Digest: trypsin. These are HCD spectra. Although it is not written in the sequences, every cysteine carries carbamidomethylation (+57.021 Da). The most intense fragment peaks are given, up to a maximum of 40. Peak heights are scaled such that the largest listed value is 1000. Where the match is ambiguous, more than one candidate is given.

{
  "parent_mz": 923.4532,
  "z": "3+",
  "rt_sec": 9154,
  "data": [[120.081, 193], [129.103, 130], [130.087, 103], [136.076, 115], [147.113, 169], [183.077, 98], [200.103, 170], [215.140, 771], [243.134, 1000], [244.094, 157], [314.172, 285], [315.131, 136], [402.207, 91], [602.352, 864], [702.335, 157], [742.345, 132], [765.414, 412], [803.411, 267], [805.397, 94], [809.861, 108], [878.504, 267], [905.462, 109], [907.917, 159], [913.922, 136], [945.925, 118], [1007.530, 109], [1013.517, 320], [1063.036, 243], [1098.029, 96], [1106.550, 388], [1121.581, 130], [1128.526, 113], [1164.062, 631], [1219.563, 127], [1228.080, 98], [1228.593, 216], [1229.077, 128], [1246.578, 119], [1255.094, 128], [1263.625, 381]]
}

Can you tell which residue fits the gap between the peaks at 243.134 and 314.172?
A residue mass of 71.037, that of alanine (A), matches the observed gap of 71.038.

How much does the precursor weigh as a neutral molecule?
2767.338 Da [(m/z − 1.00728) × 3].

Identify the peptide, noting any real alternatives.
LEAQDSGEEARNLSFNELYPSGTLK
P(correct): 99%

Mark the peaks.
120.081 -> imm(F) | 129.103 -> y1-H2O | 130.087 -> y1-NH3 | 136.076 -> imm(Y) | 147.113 -> y1 | 200.103 -> internal AQ | 215.140 -> a2 | 243.134 -> b2 | 244.094 -> internal QD | 314.172 -> b3 | 315.131 -> internal AQD | 602.352 -> y6 | 742.345 -> b14-NH3++ | 765.414 -> y7 | 878.504 -> y8 | 945.925 -> b17++ | 1007.530 -> y9 | 1063.036 -> y19++ | 1098.029 -> y20-NH3++ | 1106.550 -> y20++ | 1121.581 -> y10 | 1164.062 -> y21++ | 1219.563 -> y22-NH3++ | 1228.080 -> y22++ | 1246.578 -> b23-NH3++ | 1255.094 -> b23++ | 1263.625 -> y23++

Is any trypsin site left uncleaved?
1; cleavage was missed after R11.

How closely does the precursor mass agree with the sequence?
From the calculated m/z, 923.4506, an error of +2.8 ppm follows.

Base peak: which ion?
It is b2 at m/z 243.134: the first 2 residues (LE), charge 1+.